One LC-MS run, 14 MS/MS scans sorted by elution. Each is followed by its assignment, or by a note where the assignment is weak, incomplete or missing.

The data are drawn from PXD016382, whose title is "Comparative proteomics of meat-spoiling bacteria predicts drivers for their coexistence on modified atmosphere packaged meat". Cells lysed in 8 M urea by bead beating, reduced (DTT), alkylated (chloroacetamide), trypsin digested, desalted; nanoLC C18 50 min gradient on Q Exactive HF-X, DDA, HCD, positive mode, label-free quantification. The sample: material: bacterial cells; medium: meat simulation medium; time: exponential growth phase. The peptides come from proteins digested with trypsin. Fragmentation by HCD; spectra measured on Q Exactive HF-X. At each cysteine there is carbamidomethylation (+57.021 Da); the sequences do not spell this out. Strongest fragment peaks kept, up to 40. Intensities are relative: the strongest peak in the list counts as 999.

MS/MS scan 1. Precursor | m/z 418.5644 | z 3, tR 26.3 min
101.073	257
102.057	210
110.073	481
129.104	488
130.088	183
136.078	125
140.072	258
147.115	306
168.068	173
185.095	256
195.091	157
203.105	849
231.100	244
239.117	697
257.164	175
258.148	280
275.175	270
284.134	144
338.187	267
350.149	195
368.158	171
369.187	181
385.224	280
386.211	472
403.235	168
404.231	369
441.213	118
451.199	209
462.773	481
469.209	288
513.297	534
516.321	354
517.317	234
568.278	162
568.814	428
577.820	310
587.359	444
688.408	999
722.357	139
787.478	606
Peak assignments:
| m/z | ion |
|---|---|
| 404.231 | y4 |
| 517.317 | y5 +I |
| 284.134 | b5++ |
| 369.187 | b7++ +VA |
| 386.211 | y4-H2O |
| 110.073 | Imm-H |
Likeliest peptide: KN[+0.9840]GHEVAIATGR
Certainty: speculative
Observed mass: 1252.671 Da

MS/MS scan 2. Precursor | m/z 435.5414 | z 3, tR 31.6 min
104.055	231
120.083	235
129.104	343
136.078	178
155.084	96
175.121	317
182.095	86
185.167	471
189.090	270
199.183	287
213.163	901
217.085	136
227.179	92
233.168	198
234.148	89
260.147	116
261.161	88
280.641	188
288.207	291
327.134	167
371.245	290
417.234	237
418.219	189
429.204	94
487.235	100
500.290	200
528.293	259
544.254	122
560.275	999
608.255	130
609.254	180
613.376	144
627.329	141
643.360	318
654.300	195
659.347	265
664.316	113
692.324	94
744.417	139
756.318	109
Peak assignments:
| m/z | ion |
|---|---|
| 175.121 | y1 +R |
| 288.207 | y2 +L |
| 627.329 | y5 +SHD |
| 487.235 | y8++ +TNM |
| 182.095 | b2-H2O |
| 429.204 | precursor-H2O+++ |
| 104.055 | Imm-M |
Likeliest peptide: QAMTNMSHDLR selected as M+1
Certainty: tentative
Observed mass: 1303.602 Da (M+1 peak)

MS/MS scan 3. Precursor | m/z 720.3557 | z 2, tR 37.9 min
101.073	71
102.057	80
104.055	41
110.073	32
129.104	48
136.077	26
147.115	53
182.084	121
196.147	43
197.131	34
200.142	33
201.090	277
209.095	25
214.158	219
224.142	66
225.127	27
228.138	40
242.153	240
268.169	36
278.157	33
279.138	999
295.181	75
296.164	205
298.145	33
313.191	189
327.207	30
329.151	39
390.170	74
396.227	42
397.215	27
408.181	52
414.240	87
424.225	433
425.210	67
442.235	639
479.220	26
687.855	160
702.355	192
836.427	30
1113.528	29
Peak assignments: none made
Likeliest peptide: unknown
Observed mass: 1438.697 Da

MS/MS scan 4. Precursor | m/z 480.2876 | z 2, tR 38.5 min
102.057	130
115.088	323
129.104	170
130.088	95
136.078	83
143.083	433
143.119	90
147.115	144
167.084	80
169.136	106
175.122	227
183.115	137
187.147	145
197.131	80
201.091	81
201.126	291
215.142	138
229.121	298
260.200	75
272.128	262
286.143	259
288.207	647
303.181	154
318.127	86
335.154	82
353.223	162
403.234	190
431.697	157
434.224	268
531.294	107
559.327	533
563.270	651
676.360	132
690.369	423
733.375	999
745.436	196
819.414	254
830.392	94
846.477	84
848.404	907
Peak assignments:
| m/z | ion |
|---|---|
| 147.115 | y1 +K |
| 260.200 | y2 +L |
| 745.436 | y7 |
| 130.088 | y1-NH3 |
Likeliest peptide: VNEALATLK selected as M+1
Certainty: tentative
Other candidates: IIGVTGTNGK - speculative
The fragments do not clearly separate these candidates.
Observed mass: 958.561 Da (M+1 peak)

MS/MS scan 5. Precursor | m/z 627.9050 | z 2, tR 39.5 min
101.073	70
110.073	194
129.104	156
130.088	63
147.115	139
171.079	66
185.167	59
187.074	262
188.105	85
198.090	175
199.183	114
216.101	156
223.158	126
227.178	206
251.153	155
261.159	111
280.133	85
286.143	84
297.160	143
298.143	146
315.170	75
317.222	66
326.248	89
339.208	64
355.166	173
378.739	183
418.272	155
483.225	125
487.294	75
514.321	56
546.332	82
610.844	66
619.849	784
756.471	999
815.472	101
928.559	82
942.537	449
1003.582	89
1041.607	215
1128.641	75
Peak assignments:
| m/z | ion |
|---|---|
| 147.115 | y1 +K |
| 487.294 | y5 |
| 815.472 | y8 +AEK |
| 928.559 | y9 +I |
| 514.321 | y10++ +V |
| 227.178 | b2 +IL |
| 326.248 | b3 +V |
| 129.104 | y1-H2O |
| 130.088 | y1-NH3 |
| 199.183 | a2 |
Likeliest peptide: ILVIAEKPSVGK selected as M+1
Certainty: good
Modified residues: none; Matched intensity: 16%; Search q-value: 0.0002; Observed mass: 1253.795 Da (M+1 peak); Residues whose order the peaks leave open: A5-K7, P8-G11

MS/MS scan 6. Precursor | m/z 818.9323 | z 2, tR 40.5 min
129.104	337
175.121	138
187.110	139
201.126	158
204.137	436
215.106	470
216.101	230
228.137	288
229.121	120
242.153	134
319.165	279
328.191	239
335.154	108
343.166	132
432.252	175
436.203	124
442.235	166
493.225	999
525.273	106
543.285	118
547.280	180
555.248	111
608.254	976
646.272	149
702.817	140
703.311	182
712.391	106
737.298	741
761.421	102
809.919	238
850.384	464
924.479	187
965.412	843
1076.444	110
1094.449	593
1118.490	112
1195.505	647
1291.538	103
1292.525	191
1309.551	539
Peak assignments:
| m/z | ion |
|---|---|
| 204.137 | y2 +GK |
| 319.165 | y3 +D |
| 432.252 | y4 +I |
| 547.280 | y5 +D |
| 761.421 | y7 +TI |
| 924.479 | y8 +Y |
| 129.104 | y1-H2O |
| 187.110 | y2-NH3 |
| 809.919 | precursor-NH3++ |
Likeliest peptide: KNGQNAVYTIDIDGK selected as M+1
Certainty: good
Modified residues: none; Matched intensity: 18%; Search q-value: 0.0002; Observed mass: 1635.850 Da (M+1 peak); Residues whose order the peaks leave open: K1-V7, T9-I10, G14-K15

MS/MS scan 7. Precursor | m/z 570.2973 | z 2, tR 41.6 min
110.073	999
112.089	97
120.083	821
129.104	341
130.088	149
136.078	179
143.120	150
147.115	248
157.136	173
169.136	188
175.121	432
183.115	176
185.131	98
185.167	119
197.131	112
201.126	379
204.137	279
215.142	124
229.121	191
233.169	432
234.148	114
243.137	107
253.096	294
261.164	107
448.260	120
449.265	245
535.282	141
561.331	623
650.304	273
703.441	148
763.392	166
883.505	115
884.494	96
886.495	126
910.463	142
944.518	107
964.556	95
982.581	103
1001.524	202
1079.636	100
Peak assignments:
| m/z | ion |
|---|---|
| 147.115 | y1 +K |
| 234.148 | y2 +S |
| 535.282 | y5 +SDV |
| 650.304 | y6 +D |
| 763.392 | y7 +L |
| 910.463 | y8 +F |
| 229.121 | b2 +EV |
| 129.104 | y1-H2O |
| 130.088 | y1-NH3 |
| 201.126 | a2 |
| 120.083 | Imm-F |
Likeliest peptide: EVFLDSDVSK selected as M+1
Certainty: firm
Modified residues: none; Matched intensity: 33%; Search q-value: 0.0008; Observed mass: 1138.580 Da (M+1 peak); Residues whose order the peaks leave open: E1-V2, S6-V8

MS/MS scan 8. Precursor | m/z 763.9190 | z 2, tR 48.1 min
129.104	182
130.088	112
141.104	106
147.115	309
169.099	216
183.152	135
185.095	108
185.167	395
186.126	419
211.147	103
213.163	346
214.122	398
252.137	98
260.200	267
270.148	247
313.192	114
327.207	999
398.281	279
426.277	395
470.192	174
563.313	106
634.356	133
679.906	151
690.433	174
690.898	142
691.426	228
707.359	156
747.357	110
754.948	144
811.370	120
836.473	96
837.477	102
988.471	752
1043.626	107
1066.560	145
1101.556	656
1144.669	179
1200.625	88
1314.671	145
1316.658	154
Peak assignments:
| m/z | ion |
|---|---|
| 147.115 | y1 +K |
| 260.200 | y2 +I |
| 563.313 | y5 +STD |
| 988.471 | y10 |
| 1101.556 | y11 +I |
| 1200.625 | y12 +V |
| 1314.671 | y13 +N |
| 213.163 | b2 +IV |
| 327.207 | b3 +N |
| 426.277 | b4 +V |
| 129.104 | y1-H2O |
| 130.088 | y1-NH3 |
| 185.167 | a2 |
| 398.281 | a4 |
| 186.126 | VN-CO internal |
| 214.122 | VN internal |
| 313.192 | VNV internal |
Likeliest peptide: IVNVIGN[-17.0265]GDVSTDIK
Certainty: fair
Observed mass: 1525.823 Da

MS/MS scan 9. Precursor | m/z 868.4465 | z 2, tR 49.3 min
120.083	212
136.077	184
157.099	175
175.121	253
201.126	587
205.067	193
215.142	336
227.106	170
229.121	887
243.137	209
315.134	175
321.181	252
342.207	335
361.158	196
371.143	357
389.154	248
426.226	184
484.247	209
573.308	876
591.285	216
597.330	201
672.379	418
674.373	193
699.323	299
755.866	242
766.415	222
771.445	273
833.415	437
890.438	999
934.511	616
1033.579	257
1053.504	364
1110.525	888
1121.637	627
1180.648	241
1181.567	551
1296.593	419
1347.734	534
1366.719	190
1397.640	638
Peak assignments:
| m/z | ion |
|---|---|
| 321.181 | y3 +SSK |
| 484.247 | y4 +Y |
| 597.330 | y5 +L |
| 1121.637 | y10 |
| 1347.734 | y12 +PE |
| 674.373 | y12++ |
| 766.415 | y14++ +PS |
| 205.067 | b2 +M[+15.9949]G |
| 389.154 | b4 +PS |
| 371.143 | b4-H2O |
| 361.158 | a4 |
| 136.077 | Imm-Y |
Likeliest peptide: M[+15.9949]GPSPEPNLTVLYSSK
Certainty: good
Modified residues: oxidation on M1; Matched intensity: 23%; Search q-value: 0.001; Observed mass: 1734.878 Da; Residues whose order the peaks leave open: M1-G2, P3-S4, P5-E6, P7-V11, S14-K16

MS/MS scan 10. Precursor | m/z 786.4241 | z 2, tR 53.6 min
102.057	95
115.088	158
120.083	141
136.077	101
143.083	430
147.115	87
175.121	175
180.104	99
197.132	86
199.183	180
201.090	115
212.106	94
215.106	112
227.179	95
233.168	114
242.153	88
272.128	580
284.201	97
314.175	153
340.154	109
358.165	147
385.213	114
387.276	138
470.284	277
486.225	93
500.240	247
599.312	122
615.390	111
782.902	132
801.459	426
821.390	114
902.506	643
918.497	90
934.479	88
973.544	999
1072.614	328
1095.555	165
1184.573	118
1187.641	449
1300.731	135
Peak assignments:
| m/z | ion |
|---|---|
| 175.121 | y1 +R |
| 387.276 | y3 +IV |
| 615.390 | y5 +LD |
| 801.459 | y7 +GE |
| 902.506 | y8 +T |
| 973.544 | y9 +A |
| 1072.614 | y10 +V |
| 1187.641 | y11 +D |
| 1300.731 | y12 +L |
| 143.083 | b2 +AA |
| 272.128 | b3 +E |
| 385.213 | b4 +L |
| 500.240 | b5 +D |
| 599.312 | b6 +V |
| 115.088 | a2 |
| 201.090 | AE internal |
| 215.106 | DV internal |
| 314.175 | AEL internal |
| 340.154 | ELD-H2O internal |
| 358.165 | ELD internal |
| 102.057 | Imm-E |
Likeliest peptide: AAELDVATGELDIVR
Certainty: firm
Modified residues: none; Matched intensity: 72%; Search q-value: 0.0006; Observed mass: 1570.834 Da; Residues whose order the peaks leave open: G9-E10, L11-D12, I13-V14

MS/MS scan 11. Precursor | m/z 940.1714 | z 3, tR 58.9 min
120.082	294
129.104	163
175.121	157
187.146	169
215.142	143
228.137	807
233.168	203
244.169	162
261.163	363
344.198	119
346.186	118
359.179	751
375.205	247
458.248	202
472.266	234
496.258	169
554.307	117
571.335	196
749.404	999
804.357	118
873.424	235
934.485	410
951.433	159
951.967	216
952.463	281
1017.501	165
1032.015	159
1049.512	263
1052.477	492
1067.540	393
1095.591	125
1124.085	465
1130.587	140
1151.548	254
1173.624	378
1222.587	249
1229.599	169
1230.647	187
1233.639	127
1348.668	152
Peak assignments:
| m/z | ion |
|---|---|
| 175.121 | y1 +R |
| 496.258 | y4 +YSA |
| 749.404 | y7 +PGV |
| 375.205 | y7++ |
| 934.485 | y9 +GQ |
| 1049.512 | y10 +D |
| 1233.639 | y12 +AL |
| 1348.668 | y13 +D |
| 1032.015 | y20++ |
| 1067.540 | y21++ +A |
| 1124.085 | y22++ +L |
| 1173.624 | y23++ +V |
| 228.137 | b2 +LN |
| 359.179 | b3 +M |
| 472.266 | b4 +L |
| 571.335 | b5 +V |
| 554.307 | b5-NH3 |
| 458.248 | NMLV internal |
Likeliest peptide: LNMLVLADDSGLKVDALDGQPGVYSAR selected as M+1
Certainty: firm
Modified residues: none; Matched intensity: 58%; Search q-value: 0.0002; Observed mass: 2817.492 Da (M+1 peak); Residues whose order the peaks leave open: L1-N2, D8-V14, A16-L17, G19-Q20, P21-V23, Y24-A26

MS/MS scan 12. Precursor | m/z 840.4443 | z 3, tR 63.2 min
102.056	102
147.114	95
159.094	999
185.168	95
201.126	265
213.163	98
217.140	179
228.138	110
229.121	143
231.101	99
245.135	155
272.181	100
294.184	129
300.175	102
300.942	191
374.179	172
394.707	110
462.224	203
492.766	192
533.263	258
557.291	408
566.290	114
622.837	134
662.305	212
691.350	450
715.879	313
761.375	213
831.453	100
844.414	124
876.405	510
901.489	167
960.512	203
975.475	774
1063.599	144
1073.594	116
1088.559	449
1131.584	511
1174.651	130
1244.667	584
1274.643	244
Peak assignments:
| m/z | ion |
|---|---|
| 147.114 | y1 +K |
| 462.224 | y4 +GEE |
| 533.263 | y5 +A |
| 662.305 | y6 +E |
| 761.375 | y7 +V |
| 876.405 | y8 +D |
| 975.475 | y9 +V |
| 1088.559 | y10 +L |
| 1274.643 | y11 +W |
| 691.350 | b5 |
| 394.707 | b6++ +P |
| 901.489 | b7 +L |
| 1131.584 | b9 +TE |
| 566.290 | b9++ |
| 1244.667 | b10 +L |
| 622.837 | b10++ |
| 715.879 | b11++ +W |
| 492.766 | b8-H2O++ |
| 557.291 | b9-H2O++ |
| 185.168 | LV-CO internal |
| 201.126 | VE-CO internal |
| 213.163 | LV internal |
| 229.121 | VE internal |
| 231.101 | TE internal |
| 272.181 | LW-CO internal |
| 300.175 | LW internal |
| 102.056 | Imm-E |
| 159.094 | Imm-W |
Likeliest peptide: RYEELPLTELWLVDVEAGEEK selected as M+1
Certainty: firm
Modified residues: none; Matched intensity: 82%; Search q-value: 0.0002; Observed mass: 2518.311 Da (M+1 peak); Residues whose order the peaks leave open: R1-L5, T8-E9, G18-E20

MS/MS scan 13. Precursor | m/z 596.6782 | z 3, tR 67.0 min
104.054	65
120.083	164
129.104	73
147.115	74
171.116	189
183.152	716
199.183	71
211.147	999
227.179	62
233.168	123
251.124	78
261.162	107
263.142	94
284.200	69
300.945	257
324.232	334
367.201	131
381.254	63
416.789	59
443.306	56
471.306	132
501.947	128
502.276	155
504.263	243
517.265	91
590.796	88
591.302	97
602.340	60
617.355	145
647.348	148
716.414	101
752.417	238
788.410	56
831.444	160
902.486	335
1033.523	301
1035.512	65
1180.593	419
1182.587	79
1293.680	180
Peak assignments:
| m/z | ion |
|---|---|
| 147.115 | y1 +K |
| 367.201 | y3 +GY |
| 504.263 | y4 +H |
| 716.414 | y6 +VI |
| 831.444 | y7 +D |
| 902.486 | y8 +A |
| 1033.523 | y9 +M |
| 517.265 | y9++ |
| 1180.593 | y10 +F |
| 590.796 | y10++ |
| 1293.680 | y11 +I |
| 647.348 | y11++ |
| 752.417 | y13++ +PL |
| 501.947 | y13+++ |
| 171.116 | b2 +LG |
| 284.200 | b3 +I |
| 381.254 | b4 +P |
| 129.104 | y1-H2O |
| 183.152 | IP-CO internal |
| 199.183 | LI-CO internal |
| 211.147 | IP internal |
| 227.179 | LI internal |
| 233.168 | IF-CO internal |
| 261.162 | IF internal |
| 324.232 | IPL internal |
| 602.340 | PLIFM internal |
| 104.054 | Imm-M |
| 120.083 | Imm-F |
| 591.302 | y10++ isotope |
Likeliest peptide: LGIPLIFMADVIHGYK selected as M+1
Certainty: firm
Modified residues: none; Matched intensity: 83%; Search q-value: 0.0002; Observed mass: 1787.013 Da (M+1 peak); Residues whose order the peaks leave open: L1-G2, V11-I12, G14-Y15

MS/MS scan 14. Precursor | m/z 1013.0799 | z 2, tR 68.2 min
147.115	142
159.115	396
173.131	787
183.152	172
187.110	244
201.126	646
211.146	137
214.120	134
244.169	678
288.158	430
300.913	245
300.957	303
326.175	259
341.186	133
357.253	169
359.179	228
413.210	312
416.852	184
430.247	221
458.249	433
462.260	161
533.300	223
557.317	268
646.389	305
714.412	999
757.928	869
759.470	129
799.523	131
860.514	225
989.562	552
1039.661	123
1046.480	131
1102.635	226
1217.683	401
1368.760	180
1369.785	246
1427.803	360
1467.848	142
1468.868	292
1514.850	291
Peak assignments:
| m/z | ion |
|---|---|
| 147.115 | y1 +K |
| 244.169 | y2 +P |
| 357.253 | y3 +L |
| 1369.785 | y13 |
| 1468.868 | y14 +V |
| 214.120 | b3 +VGG |
| 458.249 | b5 +ML |
| 557.317 | b6 +V |
Likeliest peptide: VGGMLVVDDVLQ[+0.9840]GGTILLPK
Certainty: speculative
Other candidates: VGGMLVVDDVLQGGTILLPK selected as M+1 - speculative
Either deamidation, or the instrument picked a heavier isotope.
Observed mass: 2024.145 Da